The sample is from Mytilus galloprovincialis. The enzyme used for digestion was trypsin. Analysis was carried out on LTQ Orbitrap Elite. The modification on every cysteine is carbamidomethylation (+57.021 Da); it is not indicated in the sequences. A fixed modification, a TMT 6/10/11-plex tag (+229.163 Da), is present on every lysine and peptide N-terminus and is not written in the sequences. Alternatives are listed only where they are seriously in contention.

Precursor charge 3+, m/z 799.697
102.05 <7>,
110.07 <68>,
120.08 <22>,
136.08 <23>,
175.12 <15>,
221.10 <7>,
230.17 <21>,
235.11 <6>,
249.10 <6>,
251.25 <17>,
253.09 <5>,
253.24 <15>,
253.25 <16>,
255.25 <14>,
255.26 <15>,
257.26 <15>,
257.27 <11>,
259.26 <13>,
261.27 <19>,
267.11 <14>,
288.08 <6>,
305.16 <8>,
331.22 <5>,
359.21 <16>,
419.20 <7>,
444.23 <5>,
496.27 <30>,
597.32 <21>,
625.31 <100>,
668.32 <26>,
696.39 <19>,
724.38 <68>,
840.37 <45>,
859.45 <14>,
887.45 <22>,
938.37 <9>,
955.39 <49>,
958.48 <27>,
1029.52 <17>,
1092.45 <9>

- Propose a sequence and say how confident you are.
  Q[Deamidated]HEVYAAFEHN[Deamidated]GDMTNFR, probability 99%

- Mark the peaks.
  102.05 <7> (immonium E),
110.07 <68> (immonium H),
120.08 <22> (immonium F),
136.08 <23> (immonium Y),
175.12 <15> (y1+),
221.10 <7> (unassigned),
230.17 <21> (cleaved tag),
235.11 <6> (internal YA),
249.10 <6> (internal HE-H2O),
251.25 <17> (unassigned),
253.09 <5> (internal HN[Deamidated]),
253.24 <15> (unassigned),
253.25 <16> (unassigned),
255.25 <14> (unassigned),
255.26 <15> (unassigned),
257.26 <15> (unassigned),
257.27 <11> (unassigned),
259.26 <13> (unassigned),
261.27 <19> (unassigned),
267.11 <14> (internal HE),
288.08 <6> (internal N[Deamidated]GD),
305.16 <8> (y2-NH3+),
331.22 <5> (a1+),
359.21 <16> (b1+),
419.20 <7> (y3-NH3+),
444.23 <5> (b5++),
496.27 <30> (b2+),
597.32 <21> (a3+),
625.31 <100> (b3+),
668.32 <26> (y5+),
696.39 <19> (a4+),
724.38 <68> (b4+),
840.37 <45> (y7+),
859.45 <14> (a5+),
887.45 <22> (b5+),
938.37 <9> (y8-NH3+),
955.39 <49> (y8+),
958.48 <27> (b6+),
1029.52 <17> (b7+),
1092.45 <9> (y9+)